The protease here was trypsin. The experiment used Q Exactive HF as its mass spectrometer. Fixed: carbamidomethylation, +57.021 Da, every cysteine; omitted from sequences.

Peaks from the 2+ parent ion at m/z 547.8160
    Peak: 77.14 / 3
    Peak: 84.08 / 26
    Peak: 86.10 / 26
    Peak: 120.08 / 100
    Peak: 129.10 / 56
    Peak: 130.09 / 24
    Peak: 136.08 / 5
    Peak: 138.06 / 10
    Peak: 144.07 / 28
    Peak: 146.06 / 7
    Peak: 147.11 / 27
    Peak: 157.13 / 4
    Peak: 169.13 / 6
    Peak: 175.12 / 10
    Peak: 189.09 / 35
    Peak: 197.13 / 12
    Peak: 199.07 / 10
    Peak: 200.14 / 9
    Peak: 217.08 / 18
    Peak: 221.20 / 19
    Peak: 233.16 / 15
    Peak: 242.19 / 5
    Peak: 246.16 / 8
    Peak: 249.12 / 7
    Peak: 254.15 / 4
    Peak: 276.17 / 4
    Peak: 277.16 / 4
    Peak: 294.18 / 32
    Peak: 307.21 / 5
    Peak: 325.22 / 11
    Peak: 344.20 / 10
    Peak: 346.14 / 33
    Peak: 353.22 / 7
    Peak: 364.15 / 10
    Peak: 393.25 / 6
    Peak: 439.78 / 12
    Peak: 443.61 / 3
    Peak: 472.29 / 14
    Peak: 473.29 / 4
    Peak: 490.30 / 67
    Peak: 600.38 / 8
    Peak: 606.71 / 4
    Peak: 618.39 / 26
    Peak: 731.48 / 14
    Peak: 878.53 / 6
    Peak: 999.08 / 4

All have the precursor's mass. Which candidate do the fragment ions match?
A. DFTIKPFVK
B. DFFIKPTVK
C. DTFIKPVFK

DTFIKPVFK, choice C.

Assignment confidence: 0.99
Fragment annotation:
84.08 → immonium K-NH3
86.10 → immonium L/I
120.08 → immonium F
130.09 → y1-NH3
147.11 → y1
169.13 → int(PV-CO)
189.09 → a2
197.13 → int(PV)
199.07 → b2-H2O
217.08 → b2
242.19 → int(IK)
249.12 → int(TF)
276.17 → y2-H2O
294.18 → y2
325.22 → int(KPV)
346.14 → b3-H2O
364.15 → b3
393.25 → y3
439.78 → y7++
472.29 → y4-H2O
490.30 → y4
618.39 → y5
731.48 → y6
878.53 → y7